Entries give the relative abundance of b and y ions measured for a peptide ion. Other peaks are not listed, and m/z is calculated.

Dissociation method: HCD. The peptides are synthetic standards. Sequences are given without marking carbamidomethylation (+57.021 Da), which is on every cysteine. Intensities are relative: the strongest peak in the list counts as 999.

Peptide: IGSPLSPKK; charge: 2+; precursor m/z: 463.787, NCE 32
147.113;156 "y1",
171.113;684 "b2",
230.150;36 "y4^2+",
258.145;270 "b3",
275.208;64 "y2",
286.692;9 "y5^2+",
335.218;702 "y6^2+",
355.198;28 "b4",
372.261;548 "y3",
378.734;367 "y7^2+",
390.734;2 "b8^2+",
407.245;50 "y8^2+",
459.293;432 "y4",
468.282;8 "b5",
555.314;5 "b6",
572.377;187 "y5",
669.429;814 "y6",
756.461;284 "y7",
780.461;8 "b8",
813.483;999 "y8"

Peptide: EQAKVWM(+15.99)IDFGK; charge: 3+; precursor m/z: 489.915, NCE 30
147.113;278 "y1",
204.134;466 "y2",
258.108;32 "b2",
290.160;24 "y5^2+",
351.203;999 "y3",
363.678;28 "y6^2+",
456.718;111 "y7^2+",
457.241;241 "b4",
466.230;840 "y4",
556.309;35 "b5",
570.299;344 "y9^2+",
579.314;953 "y5",
605.818;604 "y10^2+",
669.847;29 "y11^2+",
726.349;436 "y6",
912.428;284 "y7",
1011.497;185 "y8"

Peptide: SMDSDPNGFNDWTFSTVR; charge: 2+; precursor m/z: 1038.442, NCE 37
175.119;519 "y1",
219.080;345 "b2",
274.187;112 "y2",
334.107;306 "b3",
462.267;390 "y4",
609.336;391 "y5",
710.383;455 "y6",
896.462;999 "y7",
1011.489;123 "y8",
1125.532;588 "y9",
1329.622;468 "y11",
1443.665;299 "y12",
1540.718;597 "y13"